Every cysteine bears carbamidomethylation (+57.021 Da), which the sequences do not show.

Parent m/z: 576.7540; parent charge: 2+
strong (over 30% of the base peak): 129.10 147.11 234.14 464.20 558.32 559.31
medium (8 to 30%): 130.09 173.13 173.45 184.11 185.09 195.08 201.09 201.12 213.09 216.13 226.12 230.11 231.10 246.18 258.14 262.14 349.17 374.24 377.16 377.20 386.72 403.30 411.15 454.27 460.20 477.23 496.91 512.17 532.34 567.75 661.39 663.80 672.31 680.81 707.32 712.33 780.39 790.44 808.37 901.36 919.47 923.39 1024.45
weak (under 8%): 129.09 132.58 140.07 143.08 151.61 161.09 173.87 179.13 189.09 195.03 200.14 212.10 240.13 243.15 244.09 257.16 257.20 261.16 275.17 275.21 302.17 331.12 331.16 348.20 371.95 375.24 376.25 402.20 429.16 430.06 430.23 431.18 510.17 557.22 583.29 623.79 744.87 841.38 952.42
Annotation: 147.11 = y1; 234.14 = y2; 349.17 = y3; 477.23 = y4; 707.32 = y6; 808.37 = y7; 923.39 = y8; 1024.45 = y9; 230.11 = b2; 129.10 = y1-H2O; 130.09 = y1-NH3; 216.13 = y2-H2O; 331.16 = y3-H2O; 460.20 = y4-NH3; 212.10 = b2-H2O; 213.09 = b2-NH3; 429.16 = b4-NH3; 557.22 = b5-H2O; 901.36 = b8-H2O; 567.75 = prec-H2O^2
First choice: QTDTETQDSK
Probability: 0.99
Modifications: none; Chemical formula: C44H73N13O23; Calculated mass: 1151.4942 Da; Explained intensity: 38%; Cleavages seen: 8 of 9; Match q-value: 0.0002; From protein: Lipopolysaccharide-responsive and beige-like anchor protein (LRBA, P50851); Protein positions: 1166-1175; Protein's organism: Homo sapiens

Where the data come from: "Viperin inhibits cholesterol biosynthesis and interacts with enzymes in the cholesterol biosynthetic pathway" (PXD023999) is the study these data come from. Sample: Homo sapiens. Sample details: strain: HEK293T; material: cells; genotype: 3x-FLAG-viperin overexpression; treatment: anti-FLAG pull-down; extract: anti-FLAG immunoprecipitation. Digestion was done with trypsin. The spectra come from Orbitrap Fusion, and fragmentation was by HCD.